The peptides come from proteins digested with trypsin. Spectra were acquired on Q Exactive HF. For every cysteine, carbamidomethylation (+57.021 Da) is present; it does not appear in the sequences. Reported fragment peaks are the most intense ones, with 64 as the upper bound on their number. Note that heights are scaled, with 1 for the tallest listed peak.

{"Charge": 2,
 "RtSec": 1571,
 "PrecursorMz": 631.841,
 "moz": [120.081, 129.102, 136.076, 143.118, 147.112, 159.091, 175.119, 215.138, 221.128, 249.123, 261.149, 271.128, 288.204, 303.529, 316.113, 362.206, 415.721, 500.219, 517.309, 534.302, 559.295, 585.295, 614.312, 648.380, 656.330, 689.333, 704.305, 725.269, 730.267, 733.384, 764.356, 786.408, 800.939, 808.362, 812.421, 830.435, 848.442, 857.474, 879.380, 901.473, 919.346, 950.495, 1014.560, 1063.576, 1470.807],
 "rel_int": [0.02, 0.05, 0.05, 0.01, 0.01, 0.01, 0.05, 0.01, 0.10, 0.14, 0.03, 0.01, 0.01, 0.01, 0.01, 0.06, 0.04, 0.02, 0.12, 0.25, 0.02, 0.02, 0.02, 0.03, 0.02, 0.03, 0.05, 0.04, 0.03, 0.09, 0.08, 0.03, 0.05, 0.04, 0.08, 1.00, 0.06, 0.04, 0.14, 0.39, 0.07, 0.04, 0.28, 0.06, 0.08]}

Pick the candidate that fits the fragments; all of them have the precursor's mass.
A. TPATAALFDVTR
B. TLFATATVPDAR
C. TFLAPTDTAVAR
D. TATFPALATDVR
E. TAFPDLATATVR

C
Matched b and y fragment ions: 1 for A, 7 for B, 9 for C, 1 for D and 1 for E.

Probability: 99%
Fragment matches: y8 (830.435), y9 (901.473), y10 (1014.560), b2 (249.123), y5 (517.309), a2 (221.128), y7 (733.384), y8-H2O (812.421), b3 (362.206), y1 (175.119), y8^2 (415.721), imm. F (120.081)